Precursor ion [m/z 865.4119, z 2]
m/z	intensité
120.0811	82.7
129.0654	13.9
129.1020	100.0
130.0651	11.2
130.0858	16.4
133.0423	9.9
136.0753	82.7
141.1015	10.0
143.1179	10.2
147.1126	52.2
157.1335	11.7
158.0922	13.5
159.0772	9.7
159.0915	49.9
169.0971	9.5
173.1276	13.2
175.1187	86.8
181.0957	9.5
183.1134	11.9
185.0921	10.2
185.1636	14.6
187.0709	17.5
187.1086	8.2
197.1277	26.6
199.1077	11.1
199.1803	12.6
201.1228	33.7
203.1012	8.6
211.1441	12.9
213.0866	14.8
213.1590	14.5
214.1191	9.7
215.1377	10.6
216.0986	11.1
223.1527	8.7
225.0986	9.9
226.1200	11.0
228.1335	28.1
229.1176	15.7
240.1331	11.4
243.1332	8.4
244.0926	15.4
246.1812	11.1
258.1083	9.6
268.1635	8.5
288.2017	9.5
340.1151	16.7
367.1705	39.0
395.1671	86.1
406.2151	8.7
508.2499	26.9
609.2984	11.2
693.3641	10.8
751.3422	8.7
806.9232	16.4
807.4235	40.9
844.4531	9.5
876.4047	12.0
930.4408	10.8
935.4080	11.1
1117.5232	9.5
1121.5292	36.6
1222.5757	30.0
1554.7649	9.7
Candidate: DAAHITPDNFELC[Carbamidomethyl]VK
Posterior probability: 99%
Other candidates: -
Modified residues: carbamidomethylation on C13 | Formula: C75H116N20O25S | Calculated monoisotopic mass: 1728.8141 Da | Cleavages seen: 8 of 14 | Stretches of unproven order: D1-A2, P7-L12
Explained peaks: 147.1126 (y1), 246.1812 (y2), 406.2151 (y3), 1121.5292 (y9), 1222.5757 (y10), 187.0709 (b2), 258.1083 (b3), 395.1671 (b4), 508.2499 (b5), 609.2984 (b6), 129.1020 (y1-H2O), 130.0858 (y1-NH3), 159.0772 (a2), 367.1705 (a4), 120.0811 (F immonium), 133.0423 (C(cam) immonium)

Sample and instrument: The sample material stems from Homo sapiens. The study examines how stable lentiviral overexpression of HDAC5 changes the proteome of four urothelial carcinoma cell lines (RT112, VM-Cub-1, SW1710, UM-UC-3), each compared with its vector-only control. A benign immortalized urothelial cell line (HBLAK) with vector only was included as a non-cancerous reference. Experimental condition: strain: VM-CUB-1; material: cultured cells; genotype: HDAC5 overexpression (lentiviral); health: urothelial carcinoma; medium: DMEM GlutaMAX with 10% fetal calf serum. Digestion of the proteins employed trypsin. Instrument = Q Exactive; fragmentation = HCD.